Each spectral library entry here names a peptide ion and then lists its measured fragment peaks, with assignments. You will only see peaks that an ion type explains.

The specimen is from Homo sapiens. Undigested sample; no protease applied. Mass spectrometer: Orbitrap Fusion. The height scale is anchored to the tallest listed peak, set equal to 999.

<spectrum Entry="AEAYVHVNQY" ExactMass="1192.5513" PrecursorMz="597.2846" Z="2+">
<mz>102.055 110.071 136.076 173.092 182.081 201.087 209.140 237.135 272.124 292.129 293.113 336.204 400.199 471.236 479.236 499.268 643.278 660.312 671.315 770.389 884.425 976.455 993.480</mz>
<abundance>273 298 375 999 200 853 163 325 219 151 95 134 284 501 109 98 159 236 172 115 126 174 254</abundance>
<ion>"imm E" "imm H" "imm Y" "a2" "y1" "b2" "int VH-CO" "int VH" "b3" "y2-H2O" "y2-NH3" "int VHV" "int YVH" "int AYVH" "int HVNQ" "int YVHV" "y5-NH3" "y5" "b6" "b7" "b8" "y8-NH3" "y8"</ion>
</spectrum>
Probability correct: 99%

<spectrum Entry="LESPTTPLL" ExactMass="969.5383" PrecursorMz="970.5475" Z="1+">
<mz>215.139 243.134 245.186 268.129 282.145 286.140 294.182 300.156 312.192 330.166 342.239 387.188 425.277 427.220 443.287 510.292 611.304 629.314 641.387</mz>
<abundance>181 202 181 246 642 94 82 201 126 212 999 123 273 94 284 82 309 125 186</abundance>
<ion>"a2" "b2" "y2" "int SPT-H2O" "int PTT-H2O" "int SPT" "int TPL-H2O" "int PTT" "int TPL" "b3" "y3" "int SPTT" "y4-H2O" "b4" "y4" "int PTTPL" "b6-H2O" "b6" "y6"</ion>
</spectrum>
Probability correct: 99%